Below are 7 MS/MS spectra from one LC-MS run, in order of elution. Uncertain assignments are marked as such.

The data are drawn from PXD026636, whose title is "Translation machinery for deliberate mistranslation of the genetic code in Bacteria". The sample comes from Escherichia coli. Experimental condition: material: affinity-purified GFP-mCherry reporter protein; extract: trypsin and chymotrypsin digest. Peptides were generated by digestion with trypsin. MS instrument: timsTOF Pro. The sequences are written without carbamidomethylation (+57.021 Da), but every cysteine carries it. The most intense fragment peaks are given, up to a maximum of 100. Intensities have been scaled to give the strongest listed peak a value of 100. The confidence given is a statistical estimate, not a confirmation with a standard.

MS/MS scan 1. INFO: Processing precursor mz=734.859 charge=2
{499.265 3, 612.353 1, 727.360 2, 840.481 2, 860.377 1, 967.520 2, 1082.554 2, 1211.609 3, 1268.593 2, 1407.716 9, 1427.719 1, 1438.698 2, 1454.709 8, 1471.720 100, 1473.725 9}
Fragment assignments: y10 (1082.554), y12 +AD (1268.593), y4-H2O (499.265)
Candidate: SLADHQSAAANDIR
Certainty: possible

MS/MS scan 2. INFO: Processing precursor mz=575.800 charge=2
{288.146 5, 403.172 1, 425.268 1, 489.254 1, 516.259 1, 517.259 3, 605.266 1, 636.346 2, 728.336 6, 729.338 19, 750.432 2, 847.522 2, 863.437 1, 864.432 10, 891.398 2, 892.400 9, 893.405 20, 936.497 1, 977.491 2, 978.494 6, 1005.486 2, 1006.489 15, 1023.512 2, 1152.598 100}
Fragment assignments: b7 (728.336), b8 +Y (891.398)
Candidate: NTGMPQVYLK
Certainty: possible

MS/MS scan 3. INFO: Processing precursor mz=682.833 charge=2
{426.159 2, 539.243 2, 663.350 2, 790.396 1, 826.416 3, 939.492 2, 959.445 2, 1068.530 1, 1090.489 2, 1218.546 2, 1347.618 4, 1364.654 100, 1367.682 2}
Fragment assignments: y5 (663.350), y6 +Y (826.416), y7 +L (939.492), y8 +E (1068.530), b4 (426.159), b5 +L (539.243), b8 +YKE (959.445), b9 +M (1090.489), b10 +Q (1218.546), precursor (1364.654)
Candidate: (pyro)-QGQELYKEMQK
Certainty: probable
Modified residues: cyclisation to pyroglutamate on the N-terminus
Calculated mass: 1363.6442 Da
Intensity explained: 94%
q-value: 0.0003
Order taken from the database: Q1-Q3, K7-E8

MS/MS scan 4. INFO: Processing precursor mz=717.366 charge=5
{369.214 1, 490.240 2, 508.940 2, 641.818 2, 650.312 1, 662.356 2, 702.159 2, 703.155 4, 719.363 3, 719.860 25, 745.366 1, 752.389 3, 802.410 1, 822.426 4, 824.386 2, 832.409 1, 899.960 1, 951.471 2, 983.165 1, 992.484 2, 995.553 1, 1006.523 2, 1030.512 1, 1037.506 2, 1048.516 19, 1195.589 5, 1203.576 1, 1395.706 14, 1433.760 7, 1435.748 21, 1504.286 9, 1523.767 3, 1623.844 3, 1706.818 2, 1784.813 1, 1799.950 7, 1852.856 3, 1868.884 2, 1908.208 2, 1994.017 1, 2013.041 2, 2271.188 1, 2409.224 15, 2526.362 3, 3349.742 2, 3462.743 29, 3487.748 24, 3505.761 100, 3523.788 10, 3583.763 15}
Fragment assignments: none made
Candidate: no confident match

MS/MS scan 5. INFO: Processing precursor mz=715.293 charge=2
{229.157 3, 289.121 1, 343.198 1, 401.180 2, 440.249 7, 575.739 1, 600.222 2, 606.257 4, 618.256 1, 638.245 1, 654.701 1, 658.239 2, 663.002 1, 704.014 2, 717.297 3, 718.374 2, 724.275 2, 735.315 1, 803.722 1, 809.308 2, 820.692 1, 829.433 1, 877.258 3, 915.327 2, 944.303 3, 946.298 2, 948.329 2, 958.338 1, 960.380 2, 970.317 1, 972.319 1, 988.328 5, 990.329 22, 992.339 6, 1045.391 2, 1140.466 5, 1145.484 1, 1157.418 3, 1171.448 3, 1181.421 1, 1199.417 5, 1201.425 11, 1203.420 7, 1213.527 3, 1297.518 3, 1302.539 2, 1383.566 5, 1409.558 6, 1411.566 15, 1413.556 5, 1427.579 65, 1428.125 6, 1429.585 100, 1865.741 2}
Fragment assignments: none made
Candidate: no confident match

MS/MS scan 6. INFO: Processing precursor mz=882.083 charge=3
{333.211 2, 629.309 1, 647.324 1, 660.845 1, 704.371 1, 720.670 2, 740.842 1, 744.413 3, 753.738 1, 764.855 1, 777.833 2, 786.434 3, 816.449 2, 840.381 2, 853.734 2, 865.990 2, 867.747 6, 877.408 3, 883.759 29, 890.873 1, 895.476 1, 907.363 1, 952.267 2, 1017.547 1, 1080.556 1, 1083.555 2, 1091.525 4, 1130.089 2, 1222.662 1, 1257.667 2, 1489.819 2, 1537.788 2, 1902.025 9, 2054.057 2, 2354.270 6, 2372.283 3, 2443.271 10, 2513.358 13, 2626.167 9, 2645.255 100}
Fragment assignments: none made
Candidate: no confident match

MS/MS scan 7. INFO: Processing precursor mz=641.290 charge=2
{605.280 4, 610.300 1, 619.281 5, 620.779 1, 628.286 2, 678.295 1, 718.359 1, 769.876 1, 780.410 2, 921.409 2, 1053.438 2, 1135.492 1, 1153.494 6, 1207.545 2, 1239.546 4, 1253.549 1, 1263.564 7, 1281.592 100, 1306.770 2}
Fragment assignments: none made
Candidate: no confident match